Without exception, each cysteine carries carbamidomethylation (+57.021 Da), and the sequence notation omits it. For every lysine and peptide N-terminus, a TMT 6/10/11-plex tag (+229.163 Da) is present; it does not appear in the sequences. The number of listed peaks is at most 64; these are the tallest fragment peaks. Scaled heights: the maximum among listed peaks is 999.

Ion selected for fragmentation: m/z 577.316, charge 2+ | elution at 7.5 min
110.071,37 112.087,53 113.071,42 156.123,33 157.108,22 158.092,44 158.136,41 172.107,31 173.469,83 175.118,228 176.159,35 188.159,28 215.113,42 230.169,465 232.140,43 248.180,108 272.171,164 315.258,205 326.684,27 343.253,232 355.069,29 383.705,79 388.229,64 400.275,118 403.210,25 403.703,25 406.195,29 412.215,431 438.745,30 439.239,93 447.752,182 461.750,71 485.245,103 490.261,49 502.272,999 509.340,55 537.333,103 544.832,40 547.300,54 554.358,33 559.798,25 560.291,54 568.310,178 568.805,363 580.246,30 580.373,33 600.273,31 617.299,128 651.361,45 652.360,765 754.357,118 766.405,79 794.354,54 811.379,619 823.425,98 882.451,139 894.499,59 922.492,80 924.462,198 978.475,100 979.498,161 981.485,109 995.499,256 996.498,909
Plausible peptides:
1. IGHDNGVGR (99%)
PTMs: only the fixed ones | Matched intensity: 67% | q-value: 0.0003 | Source protein: Argininosuccinate synthase (CTHT_0016030, G0S254) | Residues: 280-288 | Organism: Chaetomium thermophilum | Precursor neutral mass: 1152.617 Da | Residues the ladder does not order: none
Assigned peaks: 175.118 -> y1+, 232.140 -> y2+, 388.229 -> y4+, 502.272 -> y5+, 617.299 -> y6+, 754.357 -> y7+, 811.379 -> y8+, 406.195 -> y8++, 343.253 -> b1+, 400.275 -> b2+, 537.333 -> b3+, 652.360 -> b4+, 326.684 -> b4++, 766.405 -> b5+, 383.705 -> b5++, 823.425 -> b6+, 412.215 -> b6++, 922.492 -> b7+, 461.750 -> b7++, 490.261 -> b8++, 157.108 -> y1-H2O+, 158.092 -> y1-NH3+, 215.113 -> y2-NH3+, 485.245 -> y5-NH3+, 600.273 -> y6-NH3+, 794.354 -> y8-NH3+, 403.210 -> b6-H2O++, 403.703 -> b6-NH3++, 315.258 -> a1+, 509.340 -> a3+, 894.499 -> a7+, 568.310 -> parent-H2O++, 568.805 -> parent-NH3++, 110.071 -> immonium H, 112.087 -> immonium R-NH3, 230.169 -> tag ion

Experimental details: The biological material was derived from Thermochaetoides thermophila. Conditions of this sample: strain: CGMCC 3.17990; material: mycelium; medium: CCM medium; time: 3 days growth; temperature: 30, 50 and 55 °C mixed in one TMT set; fraction: 17. Digestion protease: trypsin. Mass spectrometer Q Exactive Plus, fragmentation HCD.